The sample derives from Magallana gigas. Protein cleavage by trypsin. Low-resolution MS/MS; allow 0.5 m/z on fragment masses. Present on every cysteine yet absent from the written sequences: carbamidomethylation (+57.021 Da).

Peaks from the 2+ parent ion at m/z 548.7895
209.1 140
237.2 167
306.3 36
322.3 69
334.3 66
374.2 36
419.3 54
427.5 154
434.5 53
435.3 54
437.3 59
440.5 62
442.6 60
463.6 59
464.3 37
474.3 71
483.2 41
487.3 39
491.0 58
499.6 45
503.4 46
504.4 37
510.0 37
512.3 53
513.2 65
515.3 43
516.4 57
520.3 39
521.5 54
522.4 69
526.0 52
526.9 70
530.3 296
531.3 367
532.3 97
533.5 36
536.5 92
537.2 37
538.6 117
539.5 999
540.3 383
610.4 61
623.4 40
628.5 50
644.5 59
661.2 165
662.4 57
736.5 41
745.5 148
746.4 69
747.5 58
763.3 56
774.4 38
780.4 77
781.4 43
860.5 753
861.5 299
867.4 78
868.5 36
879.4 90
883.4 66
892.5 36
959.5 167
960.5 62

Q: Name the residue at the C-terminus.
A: R, that is, arginine.

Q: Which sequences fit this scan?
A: HVDTGLGLER (0.98)

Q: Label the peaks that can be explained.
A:
- 209.1: a2
- 237.2: b2
- 334.3: b3-H2O
- 435.3: b4-H2O
- 474.3: y4
- 539.5: parent-H2O²⁺
- 623.4: b6
- 644.5: y6
- 745.5: y7
- 746.4: y7 isotope
- 860.5: y8
- 861.5: y8 isotope
- 959.5: y9
- 960.5: y9 isotope

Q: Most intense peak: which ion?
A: The peak at m/z 539.5 comes from parent-H2O²⁺, that is, the whole peptide after loss of water.

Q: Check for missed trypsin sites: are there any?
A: It has none.